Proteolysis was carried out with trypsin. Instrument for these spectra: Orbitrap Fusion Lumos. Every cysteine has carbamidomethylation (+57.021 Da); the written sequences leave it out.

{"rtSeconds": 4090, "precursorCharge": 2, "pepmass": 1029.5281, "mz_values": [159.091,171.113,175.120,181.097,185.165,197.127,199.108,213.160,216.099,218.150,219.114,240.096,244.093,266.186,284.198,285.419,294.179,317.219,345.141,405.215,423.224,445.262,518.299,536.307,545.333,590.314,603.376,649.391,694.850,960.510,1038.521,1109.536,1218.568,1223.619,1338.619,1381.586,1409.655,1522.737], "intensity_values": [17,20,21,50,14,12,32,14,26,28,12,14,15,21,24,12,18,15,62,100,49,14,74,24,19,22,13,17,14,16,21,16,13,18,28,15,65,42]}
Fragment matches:
- y2, 218.150
- y3, 317.219
- y5, 545.333
- y13, 1338.619
- y14, 1409.655
- y15, 1522.737
- b4, 423.224
- b5, 536.307
- b6, 649.391
- b4-H2O, 405.215
- b5-H2O, 518.299
- a2, 197.127
- a3, 294.179
- int VA, 171.113
- int PT-H2O, 181.097
- int LV-CO, 185.165
- int PT, 199.108
- int LV, 213.160
- int LVA, 284.198
Peptide: [Gln->pyro-Glu]-QLPTIIADNAGYDSADLVAK
Estimated probability: 90%
Lower-ranked matches: none close
Elemental formula: C91H144N22O32; Calculated mass: 2057.0317 Da; Error: +4.8 ppm; Measured neutral mass: 2057.042 Da; Order not fixed by the main ion series: Q1-T4, D8-A15, D16-L17, A19-K20